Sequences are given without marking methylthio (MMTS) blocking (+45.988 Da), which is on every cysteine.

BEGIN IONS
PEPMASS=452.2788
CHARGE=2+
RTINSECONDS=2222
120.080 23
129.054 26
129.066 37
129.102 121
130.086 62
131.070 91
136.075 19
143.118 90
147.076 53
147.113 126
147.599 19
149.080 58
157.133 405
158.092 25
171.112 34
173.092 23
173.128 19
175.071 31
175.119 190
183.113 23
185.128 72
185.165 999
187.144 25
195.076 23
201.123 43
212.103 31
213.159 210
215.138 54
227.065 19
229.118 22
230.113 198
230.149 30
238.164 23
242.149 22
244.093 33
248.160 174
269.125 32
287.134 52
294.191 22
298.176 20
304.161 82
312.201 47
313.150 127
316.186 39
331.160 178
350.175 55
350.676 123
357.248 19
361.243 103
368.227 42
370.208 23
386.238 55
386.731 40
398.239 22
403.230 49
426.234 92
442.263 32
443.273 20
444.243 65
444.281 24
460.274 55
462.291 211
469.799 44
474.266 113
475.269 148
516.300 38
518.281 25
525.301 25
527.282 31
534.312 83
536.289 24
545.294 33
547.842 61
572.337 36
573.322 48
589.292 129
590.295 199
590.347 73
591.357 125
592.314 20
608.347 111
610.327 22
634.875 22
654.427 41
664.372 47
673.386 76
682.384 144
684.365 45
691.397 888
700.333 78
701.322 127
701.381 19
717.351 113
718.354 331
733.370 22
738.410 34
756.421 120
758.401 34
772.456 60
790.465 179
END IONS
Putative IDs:
  LVTQTLTK - 0.99
Mods: none; Molecular formula: C40H74N10O13; Calculated monoisotopic mass: 902.5437 Da; Precursor mass error: -0.7 ppm; Explained intensity: 45%; Bond coverage: 7 of 7; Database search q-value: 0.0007; Neutral mass: 902.543 Da; Order not fixed by the main ion series: none
Assigned peaks:
y1-H2O: 129.10
y1-NH3: 130.09
y1: 147.11
a2: 185.17
b2: 213.16
y2-H2O: 230.15
y2: 248.16
int TLT-H2O: 298.18
int TQT-H2O: 313.15
int TLT: 316.19
int TQT: 331.16
y3: 361.24
y7-H2O^2: 386.73
b4: 442.26
p-H2O^2: 443.27
int TQTL: 444.24
y4-H2O: 444.28
y4: 462.29
b5-H2O: 525.30
y5-H2O: 572.34
y5-NH3: 573.32
y5: 590.35
y6-H2O: 673.39
y6: 691.40
y7-H2O: 772.46
y7: 790.47

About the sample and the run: Sample from Marchantia polymorpha. enzyme=trypsin. Acquisition details: instrument Orbitrap Exploris 480, fragmentation HCD.